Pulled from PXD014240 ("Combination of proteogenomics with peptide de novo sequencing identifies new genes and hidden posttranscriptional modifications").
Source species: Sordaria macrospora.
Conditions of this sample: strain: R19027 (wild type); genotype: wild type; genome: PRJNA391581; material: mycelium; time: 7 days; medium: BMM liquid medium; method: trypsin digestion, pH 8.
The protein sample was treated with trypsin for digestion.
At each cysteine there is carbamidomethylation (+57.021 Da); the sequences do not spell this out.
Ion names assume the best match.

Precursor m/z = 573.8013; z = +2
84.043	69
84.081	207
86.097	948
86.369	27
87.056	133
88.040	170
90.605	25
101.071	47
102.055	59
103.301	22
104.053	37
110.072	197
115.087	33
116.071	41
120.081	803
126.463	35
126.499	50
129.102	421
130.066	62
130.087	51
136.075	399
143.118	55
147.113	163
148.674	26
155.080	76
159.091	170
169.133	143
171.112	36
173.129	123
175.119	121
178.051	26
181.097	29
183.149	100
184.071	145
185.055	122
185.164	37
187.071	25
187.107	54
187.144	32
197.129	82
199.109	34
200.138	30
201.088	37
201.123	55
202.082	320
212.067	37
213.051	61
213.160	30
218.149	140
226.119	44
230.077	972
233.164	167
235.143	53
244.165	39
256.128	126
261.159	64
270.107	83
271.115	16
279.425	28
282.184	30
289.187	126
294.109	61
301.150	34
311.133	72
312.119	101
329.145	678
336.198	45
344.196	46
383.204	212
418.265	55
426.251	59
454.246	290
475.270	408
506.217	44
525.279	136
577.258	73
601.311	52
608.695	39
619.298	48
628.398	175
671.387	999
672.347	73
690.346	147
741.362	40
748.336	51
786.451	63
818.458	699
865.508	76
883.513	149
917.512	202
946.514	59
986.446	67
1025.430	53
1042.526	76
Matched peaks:
  147.113 y1 +K
  218.149 y2 +A
  289.187 y3 +A
  475.270 y4 +W
  671.387 y6 +PV
  336.198 y6²⁺
  818.458 y7 +F
  230.077 b2 +ND
  329.145 b3 +V
  129.102 y1-H2O
  130.087 y1-NH3
  200.138 y2-H2O
  201.123 y2-NH3
  212.067 b2-H2O
  213.051 b2-NH3
  311.133 b3-H2O
  312.119 b3-NH3
  87.056 a1
  202.082 a2
  301.150 a3
  169.133 internal PV-CO
  197.129 internal PV
  344.196 internal VFP
  454.246 internal PVWA
  525.279 internal PVWAA
  84.081 imm(K-NH3)
  88.040 imm(D)
  120.081 imm(F)
  159.091 imm(W)
Peptide call: NDVFPVWAAK (prob. 0.99)
Modified residues: none | Molecular formula: C55H79N13O14 | Bond coverage: 7 of 9 | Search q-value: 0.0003 | Protein: Ornithine aminotransferase (SMACR_02234, A0A8S8ZBE3) | Protein positions: 109-118 | Organism: Sordaria macrospora | Residues the ladder does not order: N1-D2, P5-V6